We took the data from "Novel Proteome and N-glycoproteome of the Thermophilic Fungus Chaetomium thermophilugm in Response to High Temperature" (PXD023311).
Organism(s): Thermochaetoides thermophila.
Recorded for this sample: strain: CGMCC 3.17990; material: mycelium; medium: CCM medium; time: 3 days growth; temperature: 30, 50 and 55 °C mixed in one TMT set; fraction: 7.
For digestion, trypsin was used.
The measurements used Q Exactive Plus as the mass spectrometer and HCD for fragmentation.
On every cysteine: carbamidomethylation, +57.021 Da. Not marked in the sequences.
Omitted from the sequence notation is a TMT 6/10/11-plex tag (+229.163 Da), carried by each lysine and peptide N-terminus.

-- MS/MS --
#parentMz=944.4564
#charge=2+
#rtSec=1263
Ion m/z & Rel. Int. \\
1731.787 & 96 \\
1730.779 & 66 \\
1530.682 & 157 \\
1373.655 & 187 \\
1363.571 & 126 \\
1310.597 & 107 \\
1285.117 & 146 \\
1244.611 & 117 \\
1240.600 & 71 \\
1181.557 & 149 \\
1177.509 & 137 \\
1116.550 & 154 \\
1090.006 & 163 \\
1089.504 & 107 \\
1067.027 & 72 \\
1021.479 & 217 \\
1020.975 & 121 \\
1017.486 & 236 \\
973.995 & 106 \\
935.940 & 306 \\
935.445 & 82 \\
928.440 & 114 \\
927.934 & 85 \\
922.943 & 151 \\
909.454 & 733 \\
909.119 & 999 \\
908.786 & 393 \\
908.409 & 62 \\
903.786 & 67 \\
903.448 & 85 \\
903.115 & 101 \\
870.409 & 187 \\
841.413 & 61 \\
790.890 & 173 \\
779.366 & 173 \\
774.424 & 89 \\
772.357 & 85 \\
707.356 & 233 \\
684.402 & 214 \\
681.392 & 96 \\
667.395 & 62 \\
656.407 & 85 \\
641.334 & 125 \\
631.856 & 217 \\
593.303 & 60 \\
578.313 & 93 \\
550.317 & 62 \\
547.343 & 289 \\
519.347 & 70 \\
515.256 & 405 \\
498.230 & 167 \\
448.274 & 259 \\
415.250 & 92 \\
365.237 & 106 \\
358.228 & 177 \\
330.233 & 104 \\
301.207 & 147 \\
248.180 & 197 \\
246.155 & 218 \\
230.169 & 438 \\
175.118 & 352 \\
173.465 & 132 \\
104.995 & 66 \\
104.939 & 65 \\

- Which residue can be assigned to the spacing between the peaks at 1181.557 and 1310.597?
  The peaks are 129.040 apart, matching glutamate (E) with residue mass 129.043.

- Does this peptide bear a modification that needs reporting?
  No reportable modification.

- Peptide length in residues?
  It has 13 residues.

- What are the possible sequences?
    QGYEYFVQEPNER - 99%

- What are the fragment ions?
  m/z 175.12: y1
m/z 230.17: intact tag
m/z 330.23: a1
m/z 358.23: b1
m/z 415.25: b2
m/z 498.23: y4-NH3
m/z 515.26: y4
m/z 550.32: a3
m/z 578.31: b3
m/z 707.36: b4
m/z 772.36: y6
m/z 935.45: precursor-H2O^2+
m/z 935.94: precursor-NH3^2+
m/z 1017.49: b6
m/z 1116.55: b7
m/z 1181.56: y9
m/z 1244.61: b8
m/z 1310.60: y10
m/z 1373.66: b9
m/z 1530.68: y12

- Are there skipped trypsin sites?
  None were missed.